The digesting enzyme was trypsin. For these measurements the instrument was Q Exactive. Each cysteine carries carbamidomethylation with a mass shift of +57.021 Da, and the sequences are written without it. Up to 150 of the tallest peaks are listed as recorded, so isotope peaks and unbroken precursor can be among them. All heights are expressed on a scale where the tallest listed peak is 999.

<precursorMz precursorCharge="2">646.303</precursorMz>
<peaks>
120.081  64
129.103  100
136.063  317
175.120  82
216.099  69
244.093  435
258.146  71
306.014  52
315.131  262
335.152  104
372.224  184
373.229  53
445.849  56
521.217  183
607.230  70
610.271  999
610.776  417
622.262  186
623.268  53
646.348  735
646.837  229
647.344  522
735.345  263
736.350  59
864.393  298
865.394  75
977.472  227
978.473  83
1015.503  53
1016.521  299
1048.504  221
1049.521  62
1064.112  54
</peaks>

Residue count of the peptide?
11 residues in total.

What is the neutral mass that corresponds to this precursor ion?
1290.591 Da; that is (m/z − 1.00728) times 2.

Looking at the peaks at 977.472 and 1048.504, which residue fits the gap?
Gap of 71.032 observed, consistent with residue mass 71.037 for alanine (A).

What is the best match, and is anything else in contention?
1. NEALELTGECR: confident

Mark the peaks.
244.09: b2
864.39: y7
735.35: y6
315.13: b3
977.47: y8
1048.50: y9
622.26: y5
521.22: y4
335.15: y2
978.47: y8 13C
175.12: y1
865.39: y7 13C
216.10: a2
736.35: y6 13C
623.27: y5 13C

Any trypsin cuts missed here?
None present.

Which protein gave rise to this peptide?
Transcriptional regulator, LysR family (BruAb2_0835, Q577F6), residues 183 to 193.